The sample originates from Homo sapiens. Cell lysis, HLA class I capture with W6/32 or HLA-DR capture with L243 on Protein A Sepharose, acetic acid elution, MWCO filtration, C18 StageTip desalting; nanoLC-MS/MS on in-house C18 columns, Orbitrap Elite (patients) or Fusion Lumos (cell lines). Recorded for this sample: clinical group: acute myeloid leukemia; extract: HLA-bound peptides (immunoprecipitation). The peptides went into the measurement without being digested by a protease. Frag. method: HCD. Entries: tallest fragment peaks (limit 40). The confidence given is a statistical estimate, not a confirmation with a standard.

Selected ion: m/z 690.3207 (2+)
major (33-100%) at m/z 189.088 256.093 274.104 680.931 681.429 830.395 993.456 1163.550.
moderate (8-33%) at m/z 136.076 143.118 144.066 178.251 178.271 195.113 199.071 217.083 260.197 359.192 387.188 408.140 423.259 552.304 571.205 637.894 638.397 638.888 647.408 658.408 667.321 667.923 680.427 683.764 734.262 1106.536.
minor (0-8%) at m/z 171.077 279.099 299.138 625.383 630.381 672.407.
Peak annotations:
260.197,y2 +LK
423.259,y3 +Y
552.304,y4 +E
667.321,y5 +D
830.395,y6 +Y
993.456,y7 +Y
1106.536,y8 +L
1163.550,y9 +G
217.083,b2 +DT
274.104,b3 +G
387.188,b4 +L
199.071,b2-H2O
256.093,b3-H2O
189.088,a2
359.192,a4
279.099,internal-YD
408.140,internal-YDE
571.205,internal-YYDE
136.076,immonium Y
Peptide call: DTGLYYDEYLK [99%]
Mass error: -1.7 ppm
Explained intensity: 64%
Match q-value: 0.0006
Organism: Homo sapiens